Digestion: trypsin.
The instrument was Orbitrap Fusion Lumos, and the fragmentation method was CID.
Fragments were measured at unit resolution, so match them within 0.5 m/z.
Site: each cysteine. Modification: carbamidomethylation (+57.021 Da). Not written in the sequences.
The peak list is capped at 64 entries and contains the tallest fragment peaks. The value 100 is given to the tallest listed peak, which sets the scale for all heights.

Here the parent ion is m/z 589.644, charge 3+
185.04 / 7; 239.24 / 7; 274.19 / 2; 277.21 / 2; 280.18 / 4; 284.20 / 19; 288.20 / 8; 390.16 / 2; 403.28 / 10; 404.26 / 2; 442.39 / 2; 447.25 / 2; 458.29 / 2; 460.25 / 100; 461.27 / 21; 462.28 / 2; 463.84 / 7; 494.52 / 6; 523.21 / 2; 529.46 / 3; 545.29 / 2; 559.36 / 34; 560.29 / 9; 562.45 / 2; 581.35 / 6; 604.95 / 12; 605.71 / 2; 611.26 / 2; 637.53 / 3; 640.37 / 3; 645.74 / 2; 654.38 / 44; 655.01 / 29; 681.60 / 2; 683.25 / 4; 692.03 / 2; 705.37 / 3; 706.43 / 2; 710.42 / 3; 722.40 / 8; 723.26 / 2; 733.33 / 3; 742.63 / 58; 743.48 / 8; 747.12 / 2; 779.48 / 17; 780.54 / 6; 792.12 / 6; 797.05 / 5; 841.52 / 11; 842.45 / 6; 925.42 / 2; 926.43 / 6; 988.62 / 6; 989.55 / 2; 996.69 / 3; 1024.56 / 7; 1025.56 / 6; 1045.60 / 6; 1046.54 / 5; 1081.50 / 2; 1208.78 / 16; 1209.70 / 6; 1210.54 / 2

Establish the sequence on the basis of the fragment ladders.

At charge 3+, a precursor m/z of 589.644 gives a neutral mass of 1765.910 Da.

Here is the y series, read from the C-terminus and starting from water plus a proton (19.018):
y2 288.20: +269.18 = a gap (could be L/I + R, in either order)
y3 403.28: +115.08 = D
y4 460.25: +56.97 = G
y5 559.36: +99.11 = V
y6 722.40: +163.04 = Y
y7 779.48: +57.08 = G
y8 926.43: +146.95 = F
From: last y ion; to: whole peptide (MH+); difference: 840.49 = a gap, left open

The b ions, taken from the N-terminus, build up from a proton (1.007):
b2 185.04: +184.03 = a gap (could be A + L/I, or P + S, in either order)
b3 284.20: +99.16 = V
b5 494.52: +210.32 = a gap (could be L/I + P, in either order)
b6 581.35: +86.83 = S
b7 710.42: +129.07 = E
b8 841.52: +131.10 = M
b9 988.62: +147.10 = F
b10 1045.60: +56.98 = G
b11 1208.78: +163.18 = Y

Combined: (184.03 Da)V(210.32 Da)SEMFGYVGD(269.18 Da). These steps give only the mass of each gap.

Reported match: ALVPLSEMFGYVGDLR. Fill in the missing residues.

184.03 Da is AL, whose residues add up to 184.121.
210.32 Da is PL, whose residues add up to 210.137.
269.18 Da is LR, whose residues add up to 269.185.
Its calculated mass is 1765.907 Da, and the precursor gives 1765.910.

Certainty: very strong
Marked peaks:
  460.25 y4
  742.63 y13++
  654.38 b12++
  559.36 y5
  461.27 y4 iso1
  284.20 b3
  779.48 y7
  1208.78 b11
  604.95 b11++
  841.52 b8
  403.28 y3
  560.29 y5 iso1
  288.20 y2
  722.40 y6
  185.04 b2
  463.84 y8++
  494.52 b5
  988.62 b9
  1209.70 b11 iso1
  842.45 b8 iso1
  926.43 y8
  780.54 y7 iso1
  1045.60 b10
  581.35 b6
  792.12 y14++
  797.05 b15++
  1046.54 b10 iso1
  280.18 y5++
  637.53 y11++
  710.42 b7
  529.46 y9++
  705.37 y6-NH3
  989.55 b9 iso1
  723.26 y6 iso1
  404.26 y3 iso1